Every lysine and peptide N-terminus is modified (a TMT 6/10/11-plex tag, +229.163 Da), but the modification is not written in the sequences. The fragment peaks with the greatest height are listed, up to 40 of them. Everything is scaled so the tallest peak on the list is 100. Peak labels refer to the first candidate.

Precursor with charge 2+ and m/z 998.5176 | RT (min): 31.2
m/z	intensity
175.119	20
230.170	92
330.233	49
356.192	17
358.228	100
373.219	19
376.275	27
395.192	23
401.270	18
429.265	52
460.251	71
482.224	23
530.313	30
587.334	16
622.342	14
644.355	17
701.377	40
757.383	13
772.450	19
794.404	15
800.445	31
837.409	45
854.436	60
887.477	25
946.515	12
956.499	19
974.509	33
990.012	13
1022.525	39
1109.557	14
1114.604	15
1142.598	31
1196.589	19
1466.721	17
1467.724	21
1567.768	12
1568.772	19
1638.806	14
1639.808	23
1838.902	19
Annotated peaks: 175.119 -> y1 | 230.170 -> tag ion | 330.233 -> a1 | 356.192 -> y3-NH3 | 358.228 -> b1 | 373.219 -> y3 | 395.192 -> internal PPAE | 401.270 -> a2 | 429.265 -> b2 | 460.251 -> y4 | 482.224 -> internal PPAES | 530.313 -> b3 | 587.334 -> b4 | 644.355 -> b5 | 701.377 -> b6 | 757.383 -> y7 | 772.450 -> a7 | 800.445 -> b7 | 837.409 -> y8-NH3 | 854.436 -> y8 | 887.477 -> b8 | 946.515 -> a9 | 956.499 -> b9-H2O | 974.509 -> b9 | 990.012 -> p-NH3++ | 1022.525 -> y10 | 1109.557 -> y11 | 1114.604 -> a11 | 1142.598 -> b11 | 1196.589 -> y12 | 1466.721 -> y16 | 1467.724 -> y16 13C | 1567.768 -> y17 | 1568.772 -> y17 13C | 1638.806 -> y18 | 1639.808 -> y18 13C
Proposed peptide: QATGGGVSSPAPPAESPTR (99%)
Precursor error: -0.9 ppm
Explained intensity: 93%
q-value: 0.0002
Precursor neutral mass: 1995.021 Da
Residues the ladder does not order: P10-A11, P13-E15, P17-T18

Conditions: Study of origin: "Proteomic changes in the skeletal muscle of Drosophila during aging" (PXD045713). The sample originates from Drosophila melanogaster. Sample conditions: run type: fraction series; strain: w1118; material: thorax (skeletal muscle), male; mixed conditions: age 1 week and 8 weeks; fraction: 2. Protease used: trypsin. Acquisition details: instrument Orbitrap Fusion, fragmentation HCD.